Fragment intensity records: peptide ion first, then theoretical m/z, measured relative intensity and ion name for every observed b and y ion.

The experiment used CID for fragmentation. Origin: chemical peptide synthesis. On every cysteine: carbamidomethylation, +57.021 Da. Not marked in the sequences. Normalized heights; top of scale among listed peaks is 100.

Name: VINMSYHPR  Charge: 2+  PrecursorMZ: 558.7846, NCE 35
(175.119, 4) <y1>
(213.160, 13) <b2>
(272.172, 47) <y2>
(327.203, 27) <b3>
(330.167, 2) <y5^2+>
(395.687, 4) <y6^2+>
(409.231, 28) <y3>
(452.708, 100) <y7^2+>
(458.243, 6) <b4>
(509.250, 22) <y8^2+>
(545.275, 5) <b5>
(572.294, 30) <y4>
(659.326, 71) <y5>
(708.339, 4) <b6>
(790.366, 33) <y6>
(845.397, 49) <b7>
(904.409, 95) <y7>
(942.450, 2) <b8>
(1017.493, 1) <y8>

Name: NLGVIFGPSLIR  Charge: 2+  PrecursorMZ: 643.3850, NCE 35
(228.134, 15) <b2>
(285.156, 28) <b3>
(288.203, 4) <y2>
(384.224, 49) <b4>
(401.287, 2) <y3>
(451.777, 2) <y8^2+>
(488.319, 3) <y4>
(497.308, 32) <b5>
(501.311, 1) <y9^2+>
(529.821, 6) <y10^2+>
(585.372, 33) <y5>
(586.364, 13) <y11^2+>
(701.398, 11) <b7>
(789.462, 88) <y7>
(798.451, 2) <b8>
(885.483, 1) <b9>
(902.546, 100) <y8>
(998.567, 4) <b10>
(1001.614, 8) <y9>
(1058.636, 30) <y10>
(1111.651, 5) <b11>

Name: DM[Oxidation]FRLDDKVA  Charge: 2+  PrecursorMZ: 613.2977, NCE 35
(189.123, 2) <y2>
(263.070, 2) <b2>
(317.218, 2) <y3>
(410.138, 2) <b3>
(432.245, 7) <y4>
(482.267, 7) <y8^2+>
(519.240, 12) <b8^2+>
(547.272, 3) <y5>
(555.784, 15) <y9^2+>
(566.239, 4) <b4>
(568.774, 100) <b9^2+>
(679.323, 3) <b5>
(794.350, 18) <b6>
(909.377, 14) <b7>
(1037.472, 13) <b8>

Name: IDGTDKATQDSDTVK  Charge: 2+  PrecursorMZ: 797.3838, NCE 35
(246.181, 2) <y2>
(286.140, 3) <b3>
(347.229, 11) <y3>
(387.187, 1) <b4>
(462.256, 2) <y4>
(482.733, 2) <y9^2+>
(502.214, 5) <b5>
(546.780, 5) <y10^2+>
(549.288, 24) <y5>
(604.294, 8) <y11^2+>
(624.273, 7) <b12^2+>
(630.309, 5) <b6>
(664.315, 13) <y6>
(674.797, 33) <b13^2+>
(683.328, 100) <y13^2+>
(701.346, 17) <b7>
(724.331, 4) <b14^2+>
(740.842, 18) <y14^2+>
(893.421, 20) <y8>
(930.453, 7) <b9>
(964.458, 29) <y9>
(1045.480, 12) <b10>
(1092.553, 11) <y10>
(1132.512, 4) <b11>
(1207.580, 5) <y11>
(1247.539, 10) <b12>
(1348.586, 5) <b13>
(1447.655, 4) <b14>

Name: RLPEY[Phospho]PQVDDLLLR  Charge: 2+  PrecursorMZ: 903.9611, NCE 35
(270.192, 19) <b2>
(288.203, 2) <y2>
(401.287, 4) <y3>
(482.718, 3) <b7^2+>
(496.288, 23) <b4>
(514.371, 77) <y4>
(532.252, 2) <b8^2+>
(589.766, 1) <b9^2+>
(629.398, 72) <y5>
(647.279, 9) <b10^2+>
(703.821, 8) <b11^2+>
(720.842, 3) <y11^2+>
(739.317, 21) <b5>
(744.425, 14) <y6>
(760.363, 6) <b12^2+>
(769.369, 6) <y12^2+>
(816.905, 6) <b13^2+>
(836.370, 6) <b6>
(843.493, 12) <y7>
(964.429, 7) <b7>
(971.552, 3) <y8>
(1063.497, 12) <b8>
(1068.605, 31) <y9>
(1178.524, 69) <b9>
(1293.551, 62) <b10>
(1311.634, 21) <y10>
(1406.635, 8) <b11>
(1440.677, 7) <y11>
(1519.719, 15) <b12>
(1537.730, 100) <y12>
(1632.803, 13) <b13>
(1650.814, 3) <y13>